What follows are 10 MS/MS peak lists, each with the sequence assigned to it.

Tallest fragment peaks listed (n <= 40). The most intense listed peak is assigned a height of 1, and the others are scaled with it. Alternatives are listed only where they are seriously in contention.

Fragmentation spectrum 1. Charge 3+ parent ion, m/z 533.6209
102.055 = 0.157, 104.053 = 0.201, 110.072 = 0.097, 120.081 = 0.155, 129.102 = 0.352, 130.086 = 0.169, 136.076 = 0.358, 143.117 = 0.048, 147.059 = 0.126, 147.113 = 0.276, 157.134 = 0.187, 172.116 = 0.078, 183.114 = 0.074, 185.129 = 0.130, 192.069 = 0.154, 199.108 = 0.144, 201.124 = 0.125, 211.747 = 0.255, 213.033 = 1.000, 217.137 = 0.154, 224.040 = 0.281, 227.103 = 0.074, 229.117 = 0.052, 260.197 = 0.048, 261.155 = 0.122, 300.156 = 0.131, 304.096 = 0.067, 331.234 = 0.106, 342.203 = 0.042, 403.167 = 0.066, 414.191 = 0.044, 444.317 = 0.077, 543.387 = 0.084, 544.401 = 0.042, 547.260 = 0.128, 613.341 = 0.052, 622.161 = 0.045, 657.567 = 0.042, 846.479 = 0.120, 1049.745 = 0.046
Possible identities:
1) IADINPEC[+71.0371]EVIALK, 90%
Protein: tRNA threonylcarbamoyladenosine dehydratase (tcdA, O32037)
Position in protein: 85-98
Species: Bacillus subtilis
Observed mass: 1597.841 Da
Assigned peaks:
129.10,y1-18
147.11,y1
157.13,a2
130.09,y1-17
102.06,immonium E
300.16,b3
185.13,b2
846.48,y7
331.23,y3
543.39,y5
444.32,y4
403.17,internal C[+71.0371]EV
260.20,y2
342.20,internal EVI

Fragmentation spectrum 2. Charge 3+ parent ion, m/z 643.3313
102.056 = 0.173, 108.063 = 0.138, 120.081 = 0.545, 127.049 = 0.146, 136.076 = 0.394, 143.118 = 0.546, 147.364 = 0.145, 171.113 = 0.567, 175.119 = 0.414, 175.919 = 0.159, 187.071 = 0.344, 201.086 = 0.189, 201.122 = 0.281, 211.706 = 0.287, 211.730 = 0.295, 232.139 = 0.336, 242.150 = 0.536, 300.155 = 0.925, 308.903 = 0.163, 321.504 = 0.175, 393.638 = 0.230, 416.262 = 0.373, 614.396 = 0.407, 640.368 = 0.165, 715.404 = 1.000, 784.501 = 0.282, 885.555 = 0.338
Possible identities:
1) GEILADGPSMELGELALGR, 90%
Modifications: none
Precursor mass error: -0.0 ppm
Cleavages seen: 6 of 18
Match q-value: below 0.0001
Protein: DNA-directed RNA polymerase subunit beta (rpoB, P37870)
Position in protein: 739-757
Species: Bacillus subtilis
Observed mass: 1926.972 Da
Residues the ladder does not order: G1-E2, L4-L12, G13-L15, A16-L17
Assigned peaks:
715.40,y7
300.16,b3
242.15,internal ALG
175.12,y1
416.26,y4
187.07,b2
232.14,y2
102.06,immonium E
108.06,y2-17^2

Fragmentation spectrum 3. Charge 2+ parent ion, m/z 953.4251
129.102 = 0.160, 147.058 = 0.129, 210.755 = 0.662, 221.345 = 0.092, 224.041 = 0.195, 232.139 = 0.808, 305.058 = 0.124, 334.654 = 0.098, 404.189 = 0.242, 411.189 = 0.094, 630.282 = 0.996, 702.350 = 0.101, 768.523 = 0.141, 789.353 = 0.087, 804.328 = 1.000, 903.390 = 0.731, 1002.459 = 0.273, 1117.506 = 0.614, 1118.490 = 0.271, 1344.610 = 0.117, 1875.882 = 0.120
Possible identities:
1) GVSGSC[+71.0371]NIDVVC[+71.0371]PEGDGR, 90%
Protein: Protease 1 (P15636)
Position in protein: 206-223
Species: Achromobacter lyticus
Observed mass: 1904.836 Da
Assigned peaks:
804.33,y7
630.28,y6
232.14,y2
903.39,y8
1117.51,y10
1002.46,y9
404.19,y4
129.10,a2
1344.61,y12
789.35,b8

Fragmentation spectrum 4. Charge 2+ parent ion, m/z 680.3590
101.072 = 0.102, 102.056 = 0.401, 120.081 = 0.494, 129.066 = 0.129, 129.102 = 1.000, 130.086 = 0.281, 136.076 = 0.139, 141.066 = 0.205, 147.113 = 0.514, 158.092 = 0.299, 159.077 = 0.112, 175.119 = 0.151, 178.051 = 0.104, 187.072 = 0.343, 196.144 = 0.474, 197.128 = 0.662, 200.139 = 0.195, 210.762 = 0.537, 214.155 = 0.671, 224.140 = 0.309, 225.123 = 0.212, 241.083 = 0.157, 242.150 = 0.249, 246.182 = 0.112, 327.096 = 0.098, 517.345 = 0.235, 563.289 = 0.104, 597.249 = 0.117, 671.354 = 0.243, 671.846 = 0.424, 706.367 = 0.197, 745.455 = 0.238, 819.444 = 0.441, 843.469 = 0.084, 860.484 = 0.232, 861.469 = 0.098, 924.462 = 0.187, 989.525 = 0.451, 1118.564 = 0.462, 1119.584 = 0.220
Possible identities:
1) QLEEDIDRLTK, 99%
Modifications: none
Precursor mass error: -0.5 ppm
Cleavages seen: 6 of 10
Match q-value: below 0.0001
Protein: Chromosome partition protein Smc (smc, P51834)
Position in protein: 786-796
Species: Bacillus subtilis
Observed mass: 1358.703 Da
Residues the ladder does not order: Q1-L2, I6-D7, R8-T10
Assigned peaks:
129.10,y1-18
214.16,a2
147.11,y1
1118.56,y9
989.53,y8
671.85,p-17^2
102.06,immonium E
224.14,b2-18
130.09,y1-17
242.15,b2
671.35,p-18^2
745.46,y6
517.35,y4
860.48,y7
225.12,b2-17
597.25,b5-18
101.07,a1

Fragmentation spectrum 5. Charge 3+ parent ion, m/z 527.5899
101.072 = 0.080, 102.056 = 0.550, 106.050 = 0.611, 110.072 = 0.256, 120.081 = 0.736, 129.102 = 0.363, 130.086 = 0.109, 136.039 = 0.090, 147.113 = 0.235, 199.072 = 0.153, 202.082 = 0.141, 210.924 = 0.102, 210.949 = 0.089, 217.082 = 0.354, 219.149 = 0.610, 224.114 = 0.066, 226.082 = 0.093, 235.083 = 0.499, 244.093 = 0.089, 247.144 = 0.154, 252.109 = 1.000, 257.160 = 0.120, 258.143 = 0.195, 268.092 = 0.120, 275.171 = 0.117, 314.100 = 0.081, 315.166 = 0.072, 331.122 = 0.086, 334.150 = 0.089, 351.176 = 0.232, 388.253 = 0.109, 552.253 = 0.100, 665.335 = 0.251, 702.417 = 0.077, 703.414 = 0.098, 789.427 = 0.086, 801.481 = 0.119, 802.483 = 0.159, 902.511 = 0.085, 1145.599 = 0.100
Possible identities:
1) FVKREEIGGESNES, 90%
Modifications: none
Precursor mass error: +0.0 ppm
Cleavages seen: 5 of 13
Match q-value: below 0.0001
Protein: Large ribosomal subunit protein uL16 (rplP, P14577)
Position in protein: 131-144
Species: Bacillus subtilis
Observed mass: 1579.748 Da
Residues the ladder does not order: F1-V2, K3-E6, G8-E10, S11-E13
Assigned peaks:
120.08,immonium F
106.05,y1
219.15,a2
102.06,immonium E
217.08,y2-18
247.14,b2
1145.60,b10
226.08,internal GGE-18
244.09,internal GGE
331.12,y3-18
789.43,b6
902.51,b7

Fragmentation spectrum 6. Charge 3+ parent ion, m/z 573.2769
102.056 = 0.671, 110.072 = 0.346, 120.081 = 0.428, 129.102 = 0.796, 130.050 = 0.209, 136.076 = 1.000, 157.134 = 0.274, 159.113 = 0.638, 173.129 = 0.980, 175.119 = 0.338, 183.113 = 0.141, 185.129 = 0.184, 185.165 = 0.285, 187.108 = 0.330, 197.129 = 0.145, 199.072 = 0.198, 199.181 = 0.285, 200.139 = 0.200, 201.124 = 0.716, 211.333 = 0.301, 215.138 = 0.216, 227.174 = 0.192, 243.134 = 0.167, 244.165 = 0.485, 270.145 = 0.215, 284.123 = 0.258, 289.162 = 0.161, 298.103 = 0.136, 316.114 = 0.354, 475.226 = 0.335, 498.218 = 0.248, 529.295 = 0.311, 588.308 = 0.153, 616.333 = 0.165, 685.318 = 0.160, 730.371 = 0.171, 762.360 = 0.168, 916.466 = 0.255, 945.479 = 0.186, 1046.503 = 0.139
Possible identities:
1) AQEAVDAGITC[+71.0371]LGENR, 90%
Protein: Pyridoxal phosphate homeostasis protein (ylmE, O31727)
Position in protein: 42-57
Species: Bacillus subtilis
Observed mass: 1716.809 Da
Assigned peaks:
102.06,immonium E
175.12,y1
475.23,y4
762.36,y6
289.16,y2
685.32,b7
588.31,y5

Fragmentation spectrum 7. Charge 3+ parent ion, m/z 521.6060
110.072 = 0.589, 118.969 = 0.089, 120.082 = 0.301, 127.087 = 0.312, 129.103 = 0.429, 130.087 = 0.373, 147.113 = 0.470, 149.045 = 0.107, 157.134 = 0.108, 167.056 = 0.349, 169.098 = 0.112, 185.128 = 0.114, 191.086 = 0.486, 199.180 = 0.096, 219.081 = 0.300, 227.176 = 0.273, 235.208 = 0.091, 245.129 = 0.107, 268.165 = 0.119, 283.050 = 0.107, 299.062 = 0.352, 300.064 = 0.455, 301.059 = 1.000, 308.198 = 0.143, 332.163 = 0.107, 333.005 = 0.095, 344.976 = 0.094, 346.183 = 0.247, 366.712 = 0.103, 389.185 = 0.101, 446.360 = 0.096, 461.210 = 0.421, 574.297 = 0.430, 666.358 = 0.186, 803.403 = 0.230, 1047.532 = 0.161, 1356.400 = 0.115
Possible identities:
1) M[Oxidation]ALLAPFHFDASVK, 90%
Modifications: oxidation on M1
Precursor mass error: -0.1 ppm
Cleavages seen: 6 of 13
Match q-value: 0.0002
Protein: Surfactin synthase subunit 1 (srfAA, P27206)
Position in protein: 645-658
Species: Bacillus subtilis
Observed mass: 1561.796 Da
Residues the ladder does not order: M1-A2, L4-A5, P6-F7, F9-V13
Assigned peaks:
110.07,immonium H
191.09,a2
147.11,y1
129.10,y1-18
130.09,y1-17
120.08,immonium F
219.08,b2
803.40,y7
666.36,y6
1047.53,y9
268.17,b3-64
332.16,b3

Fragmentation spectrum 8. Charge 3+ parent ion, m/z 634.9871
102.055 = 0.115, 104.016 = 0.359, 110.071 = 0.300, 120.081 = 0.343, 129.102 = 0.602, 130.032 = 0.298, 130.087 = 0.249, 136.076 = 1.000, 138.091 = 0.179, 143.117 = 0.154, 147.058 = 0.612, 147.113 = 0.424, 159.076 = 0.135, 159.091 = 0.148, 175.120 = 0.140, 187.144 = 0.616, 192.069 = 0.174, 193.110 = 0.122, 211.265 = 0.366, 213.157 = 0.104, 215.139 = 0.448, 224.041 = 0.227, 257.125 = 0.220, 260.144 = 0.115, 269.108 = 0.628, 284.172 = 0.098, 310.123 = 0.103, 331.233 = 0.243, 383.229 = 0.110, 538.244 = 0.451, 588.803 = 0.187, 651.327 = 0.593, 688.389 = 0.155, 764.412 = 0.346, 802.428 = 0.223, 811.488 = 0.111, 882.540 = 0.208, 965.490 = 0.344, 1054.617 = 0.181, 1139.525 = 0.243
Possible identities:
1) HMPTAILC[+71.0371]YNDEIALK, 90%
Protein: Arabinose metabolism transcriptional repressor (araR, P96711)
Position in protein: 264-279
Species: Bacillus subtilis
Observed mass: 1901.939 Da
Assigned peaks:
136.08,immonium Y
269.11,b2
129.10,y1-18
651.33,b6
538.24,b5
147.11,y1
764.41,b7
965.49,y8
110.07,immonium H
130.09,y1-17
1139.53,y9
331.23,y3
802.43,y7
688.39,y6
102.06,immonium E
383.23,internal PTAI

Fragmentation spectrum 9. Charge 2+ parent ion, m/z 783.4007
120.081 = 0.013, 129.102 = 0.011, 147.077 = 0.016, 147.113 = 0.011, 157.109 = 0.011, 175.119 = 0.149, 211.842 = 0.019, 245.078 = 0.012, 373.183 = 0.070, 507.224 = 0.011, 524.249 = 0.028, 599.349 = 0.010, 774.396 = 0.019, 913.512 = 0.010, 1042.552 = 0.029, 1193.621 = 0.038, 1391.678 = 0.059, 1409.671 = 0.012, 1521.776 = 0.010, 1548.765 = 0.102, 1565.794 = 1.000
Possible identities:
1) RTDLIQSVEFSDR, 99%
Modifications: none
Precursor mass error: +1.5 ppm
Cleavages seen: 6 of 12
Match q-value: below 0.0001
Protein: Uncharacterized protein YnbB (ynbB, P94479)
Position in protein: 320-332
Species: Bacillus subtilis
Observed mass: 1564.787 Da
Residues the ladder does not order: T2-D3, Q6-V8, F10-D12
Assigned peaks:
1565.79,p
175.12,y1
373.18,b3
1391.68,b12
1193.62,y10
1042.55,b9
524.25,y4
774.40,p-18^2
120.08,immonium F
1409.67,y12
157.11,y1-18
507.22,y4-17
599.35,b5
913.51,b8

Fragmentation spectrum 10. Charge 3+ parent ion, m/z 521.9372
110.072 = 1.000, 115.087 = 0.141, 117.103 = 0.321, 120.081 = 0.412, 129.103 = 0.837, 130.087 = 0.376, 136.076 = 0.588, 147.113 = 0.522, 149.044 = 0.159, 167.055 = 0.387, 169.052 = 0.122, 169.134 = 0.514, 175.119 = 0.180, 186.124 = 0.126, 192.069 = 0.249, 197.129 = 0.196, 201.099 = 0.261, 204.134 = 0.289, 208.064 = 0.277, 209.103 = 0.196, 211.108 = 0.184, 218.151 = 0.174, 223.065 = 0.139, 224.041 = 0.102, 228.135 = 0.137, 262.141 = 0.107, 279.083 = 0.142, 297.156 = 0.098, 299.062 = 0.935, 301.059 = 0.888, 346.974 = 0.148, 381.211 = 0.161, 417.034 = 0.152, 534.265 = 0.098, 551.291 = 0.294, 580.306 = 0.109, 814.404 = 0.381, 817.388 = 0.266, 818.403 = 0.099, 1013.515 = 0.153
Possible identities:
1) KGEVHPVYC[+71.0371]LYGK, 90%
Protein: DNA polymerase III subunit delta (holA, P54459)
Position in protein: 11-23
Species: Bacillus subtilis
Observed mass: 1562.790 Da
Assigned peaks:
110.07,immonium H
129.10,y1-18
136.08,immonium Y
147.11,y1
130.09,y1-17
551.29,b5
204.13,y2
817.39,y6
1013.52,y8
186.12,b2
534.27,b5-17
297.16,b3-18

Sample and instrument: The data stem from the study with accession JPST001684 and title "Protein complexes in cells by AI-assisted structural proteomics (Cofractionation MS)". The sample is from Bacillus subtilis subsp. subtilis str. 168. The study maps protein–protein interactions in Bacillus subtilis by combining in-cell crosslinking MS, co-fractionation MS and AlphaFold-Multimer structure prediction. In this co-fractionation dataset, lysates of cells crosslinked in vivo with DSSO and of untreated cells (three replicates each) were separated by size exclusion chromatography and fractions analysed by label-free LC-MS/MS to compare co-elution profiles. The protease used was trypsin. Instrument = Q Exactive.